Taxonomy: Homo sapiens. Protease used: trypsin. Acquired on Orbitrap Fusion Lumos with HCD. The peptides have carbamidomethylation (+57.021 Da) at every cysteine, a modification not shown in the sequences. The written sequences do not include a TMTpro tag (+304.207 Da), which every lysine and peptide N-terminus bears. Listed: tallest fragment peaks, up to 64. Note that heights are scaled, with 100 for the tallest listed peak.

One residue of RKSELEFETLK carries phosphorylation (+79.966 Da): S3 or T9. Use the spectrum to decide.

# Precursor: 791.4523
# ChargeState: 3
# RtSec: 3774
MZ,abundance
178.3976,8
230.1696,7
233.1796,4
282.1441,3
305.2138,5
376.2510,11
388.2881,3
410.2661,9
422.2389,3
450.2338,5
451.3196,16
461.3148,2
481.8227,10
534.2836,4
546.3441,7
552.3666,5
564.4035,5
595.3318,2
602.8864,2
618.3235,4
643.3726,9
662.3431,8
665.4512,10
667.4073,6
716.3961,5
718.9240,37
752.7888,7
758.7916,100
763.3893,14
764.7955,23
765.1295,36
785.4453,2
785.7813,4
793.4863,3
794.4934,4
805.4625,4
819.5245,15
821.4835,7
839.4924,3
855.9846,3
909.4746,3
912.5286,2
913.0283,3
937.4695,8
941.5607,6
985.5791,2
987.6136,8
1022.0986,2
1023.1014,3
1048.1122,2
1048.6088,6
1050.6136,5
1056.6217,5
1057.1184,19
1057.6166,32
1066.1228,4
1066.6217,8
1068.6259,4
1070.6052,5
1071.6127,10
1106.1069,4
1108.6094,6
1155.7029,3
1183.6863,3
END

The site that agrees with y3 at 665.4512, y5 at 941.5607 and y6 at 1070.6052 is S3 and not T9. The modification resides on S3; written in full, RKS[Phospho]ELEFETLK.

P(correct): 0.99
Interpreted peaks: whole tag = 305.2138; y1 = 451.3196; b1 = 461.3148; b3-H3PO4 2+ = 481.8227; b4-H3PO4 2+ = 546.3441; y2 = 564.4035; b4 2+ = 595.3318; b5-H3PO4 2+ = 602.8864; y3 = 665.4512; b6-H3PO4 2+ = 667.4073; b6 2+ = 716.3961; p-H3PO4 3+ = 758.7916; p-H2O 3+ = 785.4453; p-NH3 3+ = 785.7813; y4 = 794.4934; b8-H3PO4 2+ = 805.4625; b9-H3PO4 2+ = 855.9846; b10-H3PO4 2+ = 912.5286; b10-H3PO4 2+ M+1 = 913.0283; y5 = 941.5607; y6 = 1070.6052; y7 = 1183.6863